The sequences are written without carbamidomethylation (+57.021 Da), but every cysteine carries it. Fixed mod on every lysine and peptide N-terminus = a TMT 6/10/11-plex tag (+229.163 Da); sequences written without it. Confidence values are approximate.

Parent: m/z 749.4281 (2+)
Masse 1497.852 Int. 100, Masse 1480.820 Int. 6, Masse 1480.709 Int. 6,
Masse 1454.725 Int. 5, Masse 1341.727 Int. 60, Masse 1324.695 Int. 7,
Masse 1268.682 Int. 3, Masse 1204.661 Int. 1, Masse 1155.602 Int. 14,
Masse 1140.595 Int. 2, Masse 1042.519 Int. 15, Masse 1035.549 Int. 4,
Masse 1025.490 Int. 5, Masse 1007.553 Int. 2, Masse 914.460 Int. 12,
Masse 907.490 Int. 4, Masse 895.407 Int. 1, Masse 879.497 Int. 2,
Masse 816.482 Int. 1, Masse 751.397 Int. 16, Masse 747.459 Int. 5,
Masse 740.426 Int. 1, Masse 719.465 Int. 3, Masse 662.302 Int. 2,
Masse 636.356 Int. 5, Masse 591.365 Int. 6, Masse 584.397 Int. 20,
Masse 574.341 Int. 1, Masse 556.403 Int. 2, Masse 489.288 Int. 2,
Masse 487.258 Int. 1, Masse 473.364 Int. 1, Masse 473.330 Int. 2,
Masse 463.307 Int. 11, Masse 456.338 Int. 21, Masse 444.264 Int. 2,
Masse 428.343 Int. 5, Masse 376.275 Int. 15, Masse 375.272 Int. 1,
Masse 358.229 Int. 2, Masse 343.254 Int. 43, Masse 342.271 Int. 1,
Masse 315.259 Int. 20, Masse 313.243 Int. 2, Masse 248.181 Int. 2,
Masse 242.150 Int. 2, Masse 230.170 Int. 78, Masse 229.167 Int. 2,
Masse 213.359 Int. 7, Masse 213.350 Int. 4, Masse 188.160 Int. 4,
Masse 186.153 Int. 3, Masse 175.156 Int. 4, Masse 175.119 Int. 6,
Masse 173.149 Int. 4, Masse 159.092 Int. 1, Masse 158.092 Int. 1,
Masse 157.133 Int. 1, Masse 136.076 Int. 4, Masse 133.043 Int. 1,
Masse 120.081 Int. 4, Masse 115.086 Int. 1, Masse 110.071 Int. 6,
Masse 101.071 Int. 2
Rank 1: LIQYCQSK, 99%
Chemical formula: C61[13C]8H114N14[15N]2O18S
Calculated monoisotopic mass: 1496.8427 Da
Precursor error: -0.7 ppm
Intensity explained: 71%
Protein match: Aldo-keto reductase family 1 member B1 (AKR1B1, P15121)
Organism: Homo sapiens
Precursor neutral mass: 1496.842 Da
Annotation: prec (1497.852); cleaved tag (230.170); b1 (343.254); b2 (456.338); a1 (315.259); b3 (584.397); y4 (751.397); y6 (1042.519); y1 (376.275); y7 (1155.602); y5 (914.460); y2 (463.307); y3 (591.365); b4 (747.459); a2 (428.343); y6-NH3 (1025.490); b5 (907.490); b6 (1035.549); Y immonium (136.076); a4 (719.465); a3 (556.403); a5 (879.497); Q immonium (101.071); a6 (1007.553); C(cam) immonium (133.043); y3-NH3 (574.341); prec-H2O²⁺ (740.426)

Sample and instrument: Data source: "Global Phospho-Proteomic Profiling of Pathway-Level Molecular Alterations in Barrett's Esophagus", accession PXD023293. Source organism: Homo sapiens. The sample: material: esophageal biopsy; multiplexed: Barrett's esophagus, paired adjacent normal and non-Barrett's control biopsies. Proteins were digested with trypsin. MS instrument: Q Exactive HF-X. Fragments with a clear isotope pattern were recalculated as singly charged ions.